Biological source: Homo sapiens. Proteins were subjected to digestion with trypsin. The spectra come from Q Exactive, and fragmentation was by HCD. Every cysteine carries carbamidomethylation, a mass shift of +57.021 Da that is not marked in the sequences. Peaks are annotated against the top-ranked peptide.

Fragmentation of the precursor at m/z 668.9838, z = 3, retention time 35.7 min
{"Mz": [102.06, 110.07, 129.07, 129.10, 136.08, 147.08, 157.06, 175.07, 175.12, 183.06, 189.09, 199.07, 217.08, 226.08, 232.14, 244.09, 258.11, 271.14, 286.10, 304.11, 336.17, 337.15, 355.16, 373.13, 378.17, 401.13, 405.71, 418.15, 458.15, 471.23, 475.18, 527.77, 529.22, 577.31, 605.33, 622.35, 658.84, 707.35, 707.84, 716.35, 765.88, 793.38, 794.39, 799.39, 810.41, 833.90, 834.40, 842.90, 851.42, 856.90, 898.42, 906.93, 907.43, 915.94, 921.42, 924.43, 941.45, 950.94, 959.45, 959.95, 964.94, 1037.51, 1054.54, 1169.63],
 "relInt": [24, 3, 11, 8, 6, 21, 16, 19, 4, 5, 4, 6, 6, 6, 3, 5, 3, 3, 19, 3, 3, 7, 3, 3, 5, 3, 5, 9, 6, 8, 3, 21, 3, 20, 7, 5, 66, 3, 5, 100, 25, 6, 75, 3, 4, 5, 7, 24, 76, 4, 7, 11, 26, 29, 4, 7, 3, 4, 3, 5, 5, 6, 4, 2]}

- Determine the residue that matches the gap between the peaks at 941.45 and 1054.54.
  A difference of 113.09 is observed; it matches leucine or isoleucine (L/I), residue mass 113.08.

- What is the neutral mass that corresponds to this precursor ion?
  Subtract 1.00728 from the m/z and multiply the result by 3: 2003.930 Da.

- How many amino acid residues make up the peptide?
  The peptide is 18 residues long.

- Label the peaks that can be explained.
  716.35: y12(2+); 851.42: y15(2+); 794.39: y14(2+); 658.84: y11(2+); 915.94: y16(2+); 907.43: y16-17(2+); 765.88: y13(2+); 842.90: y15-17(2+); 102.06: imm(E); 147.08: a2; 527.77: y9(2+); 577.31: y10(2+); 175.07: b2; 286.10: b3-18; 157.06: b2-18; 906.93: y16-18(2+); 471.23: y8(2+); 924.43: y8-17; 605.33: y5-17; 136.08: imm(Y); 199.07: int(SE-18); 793.38: y7-17; 1037.51: y9-17; 458.15: b5-17; 217.08: int(SE); 226.08: int(EN-18); 378.17: int(VDY); 405.71: y7(2+); 959.95: y17(2+) isotope; 622.35: y5; 707.84: y12-17(2+); 244.09: int(EN); 189.09: int(SE-28); 1054.54: y9; 175.12: y1; 810.41: y7; 950.94: y17-17(2+); 707.35: y12-18(2+); 959.45: y17(2+); 941.45: y8; 232.14: y2; 401.13: b4-17; 271.14: int(NGV); 475.18: b5; 110.07: imm(H); 304.11: b3

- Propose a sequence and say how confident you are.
  SSENGVDYVIMGMPHRGR
Estimated confidence: near certain, 99%
Runners-up: none in contention

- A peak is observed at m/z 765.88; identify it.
  What appears at m/z 765.88 is y13(2+), namely the last 13 residues (VDYVIMGMPHRGR), charge 2+.